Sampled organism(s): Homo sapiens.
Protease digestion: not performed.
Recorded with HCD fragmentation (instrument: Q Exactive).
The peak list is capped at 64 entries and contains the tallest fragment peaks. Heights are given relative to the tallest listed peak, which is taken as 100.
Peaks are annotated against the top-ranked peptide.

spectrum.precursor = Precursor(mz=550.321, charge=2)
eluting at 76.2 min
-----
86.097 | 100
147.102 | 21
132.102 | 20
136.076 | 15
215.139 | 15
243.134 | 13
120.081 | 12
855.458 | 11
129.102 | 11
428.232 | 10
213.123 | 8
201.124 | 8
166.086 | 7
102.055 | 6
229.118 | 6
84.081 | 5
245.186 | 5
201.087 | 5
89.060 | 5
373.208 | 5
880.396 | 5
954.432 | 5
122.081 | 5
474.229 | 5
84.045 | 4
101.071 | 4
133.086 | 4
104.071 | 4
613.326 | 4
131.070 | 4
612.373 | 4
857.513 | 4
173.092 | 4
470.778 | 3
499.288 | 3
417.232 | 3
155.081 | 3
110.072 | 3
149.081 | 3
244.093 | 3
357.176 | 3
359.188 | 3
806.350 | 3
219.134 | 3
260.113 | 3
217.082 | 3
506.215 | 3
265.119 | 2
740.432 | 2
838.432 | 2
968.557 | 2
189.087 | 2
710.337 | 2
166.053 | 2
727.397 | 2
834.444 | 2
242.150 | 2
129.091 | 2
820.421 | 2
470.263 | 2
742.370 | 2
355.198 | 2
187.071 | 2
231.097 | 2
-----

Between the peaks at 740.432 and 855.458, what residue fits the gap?
Gap of 115.026 observed, consistent with residue mass 115.027 for aspartate (D).

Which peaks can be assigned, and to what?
{"y1 +L": 132.102, "y2 +L": 245.186, "y7": 857.513, "b2 +LE": 243.134, "b4 +KQ": 499.288, "b5 +I": 612.373, "b6 +Q": 740.432, "b7 +D": 855.458, "b7^2": 428.232, "y4-18": 470.263, "b7-17": 838.432, "a2": 215.139, "int. DL-28": 201.124, "int. DL": 229.118, "int. QI": 242.150, "int. QD": 244.093, "int. IQD": 357.176, "immonium E-18": 84.045, "immonium K-17": 84.081, "immonium L/I": 86.097, "immonium Q": 101.071, "immonium E": 102.055}

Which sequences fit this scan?
LEKQIQDLL [99%]

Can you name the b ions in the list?
b2, b4, b5, b6 and b7.